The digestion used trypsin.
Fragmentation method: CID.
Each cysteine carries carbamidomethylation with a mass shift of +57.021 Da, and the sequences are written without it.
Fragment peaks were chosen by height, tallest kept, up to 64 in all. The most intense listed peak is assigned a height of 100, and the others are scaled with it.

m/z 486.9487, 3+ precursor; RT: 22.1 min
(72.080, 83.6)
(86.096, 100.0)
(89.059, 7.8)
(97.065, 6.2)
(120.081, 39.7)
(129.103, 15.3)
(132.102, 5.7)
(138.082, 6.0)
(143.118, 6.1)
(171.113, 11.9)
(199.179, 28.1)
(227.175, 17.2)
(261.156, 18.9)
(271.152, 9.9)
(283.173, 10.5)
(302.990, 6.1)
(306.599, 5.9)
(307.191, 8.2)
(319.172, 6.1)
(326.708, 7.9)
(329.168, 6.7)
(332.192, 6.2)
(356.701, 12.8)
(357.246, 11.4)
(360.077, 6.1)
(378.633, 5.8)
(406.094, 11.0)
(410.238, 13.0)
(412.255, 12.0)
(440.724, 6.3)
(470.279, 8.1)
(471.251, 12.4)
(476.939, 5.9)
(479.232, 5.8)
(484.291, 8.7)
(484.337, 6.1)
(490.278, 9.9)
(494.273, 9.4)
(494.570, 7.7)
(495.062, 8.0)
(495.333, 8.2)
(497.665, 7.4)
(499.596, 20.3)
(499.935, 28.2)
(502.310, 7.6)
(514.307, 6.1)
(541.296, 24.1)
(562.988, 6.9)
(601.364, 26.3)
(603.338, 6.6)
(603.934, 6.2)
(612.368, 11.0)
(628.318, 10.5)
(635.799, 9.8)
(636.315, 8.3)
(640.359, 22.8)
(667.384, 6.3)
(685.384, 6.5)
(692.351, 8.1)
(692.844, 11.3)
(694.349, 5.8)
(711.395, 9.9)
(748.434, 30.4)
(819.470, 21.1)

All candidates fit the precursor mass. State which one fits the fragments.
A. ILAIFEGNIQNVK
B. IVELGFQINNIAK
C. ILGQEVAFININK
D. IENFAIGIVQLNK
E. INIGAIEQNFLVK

Best fit: C
b and y ion matches: 2 for A, 0 for B, 10 for C, 2 for D and 2 for E.

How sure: firm
What each peak is: 72.080: V immonium, 86.096: L/I immonium, 120.081: F immonium, 129.103: y1-18, 143.118: int(LG-28), 171.113: int(LG), 199.179: a2, 227.175: b2, 261.156: y2, 410.238: y7^2, 412.255: b4, 471.251: y4-17, 541.296: b5, 601.364: y5, 612.368: a6, 640.359: b6, 711.395: b7, 748.434: y6, 819.470: y7